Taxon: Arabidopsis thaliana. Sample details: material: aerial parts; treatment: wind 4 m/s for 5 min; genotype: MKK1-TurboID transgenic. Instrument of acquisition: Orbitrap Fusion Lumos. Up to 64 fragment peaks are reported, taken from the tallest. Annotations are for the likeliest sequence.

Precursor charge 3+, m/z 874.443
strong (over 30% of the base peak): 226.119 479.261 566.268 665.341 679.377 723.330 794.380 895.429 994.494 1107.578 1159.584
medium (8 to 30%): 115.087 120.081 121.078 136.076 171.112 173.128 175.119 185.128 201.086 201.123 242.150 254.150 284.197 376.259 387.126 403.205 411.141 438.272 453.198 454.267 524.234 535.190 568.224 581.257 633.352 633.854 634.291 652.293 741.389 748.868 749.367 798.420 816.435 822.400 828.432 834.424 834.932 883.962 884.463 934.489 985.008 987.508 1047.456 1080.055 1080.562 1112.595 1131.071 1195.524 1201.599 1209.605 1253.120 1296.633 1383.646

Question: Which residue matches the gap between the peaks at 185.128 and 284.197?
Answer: The match is valine (V): gap 99.069, residue mass 99.068.

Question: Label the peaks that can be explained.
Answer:
136.08: Y immonium
175.12: y1
185.13: b2
284.20: b3
403.21: y3
438.27: b5-H2O
566.27: y4
665.34: y5
794.38: y6
798.42: b8-H2O
816.44: b8
895.43: y7
994.49: y8
1107.58: y9
1383.65: b13-H2O

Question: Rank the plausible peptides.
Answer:
1) ALVTAC(cam)SLPEEETLLVTEVYNNR, probability 99%